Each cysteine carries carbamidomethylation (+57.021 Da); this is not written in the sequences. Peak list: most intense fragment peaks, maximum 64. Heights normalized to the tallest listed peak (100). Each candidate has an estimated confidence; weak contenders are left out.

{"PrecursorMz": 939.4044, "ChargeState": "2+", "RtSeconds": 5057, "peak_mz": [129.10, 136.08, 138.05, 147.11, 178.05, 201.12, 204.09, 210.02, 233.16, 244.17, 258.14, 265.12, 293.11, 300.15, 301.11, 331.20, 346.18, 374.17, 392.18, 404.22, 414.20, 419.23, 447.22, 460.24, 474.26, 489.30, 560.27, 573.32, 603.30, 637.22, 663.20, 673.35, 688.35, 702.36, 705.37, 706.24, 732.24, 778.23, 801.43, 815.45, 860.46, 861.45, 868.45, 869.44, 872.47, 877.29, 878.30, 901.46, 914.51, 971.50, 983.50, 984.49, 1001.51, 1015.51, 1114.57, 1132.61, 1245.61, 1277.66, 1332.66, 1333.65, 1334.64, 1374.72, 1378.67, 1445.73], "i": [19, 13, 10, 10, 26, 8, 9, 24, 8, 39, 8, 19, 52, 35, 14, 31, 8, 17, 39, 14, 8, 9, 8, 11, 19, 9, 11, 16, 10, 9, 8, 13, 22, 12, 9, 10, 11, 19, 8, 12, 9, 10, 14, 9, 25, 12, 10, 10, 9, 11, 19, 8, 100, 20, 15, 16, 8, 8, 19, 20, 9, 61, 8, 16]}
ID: ADLFYDVEALDLESPK plus an iron(III) ion in place of three protons (+52.911 Da), site not determined, probability 0.90
Fragment matches:
129.10	y1-H2O
136.08	imm. Y
147.11	y1
244.17	y2
300.15	int VEA
331.20	y3
460.24	y4
573.32	y5
663.20	b5
688.35	y6
778.23	b6
801.43	y7
872.47	y8
877.29	b7
983.50	y9-H2O
984.49	y9-NH3
1001.51	y9
1378.67	y12

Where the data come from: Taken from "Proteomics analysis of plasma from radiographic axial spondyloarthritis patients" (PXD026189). The specimen is from Homo sapiens. Conditions of this sample: material: depleted plasma; time: baseline; treatment: none (pre-treatment); clinical group: axial spondyloarthritis, non-responder. Digestion of the proteins employed trypsin. MS instrument: Q Exactive HF.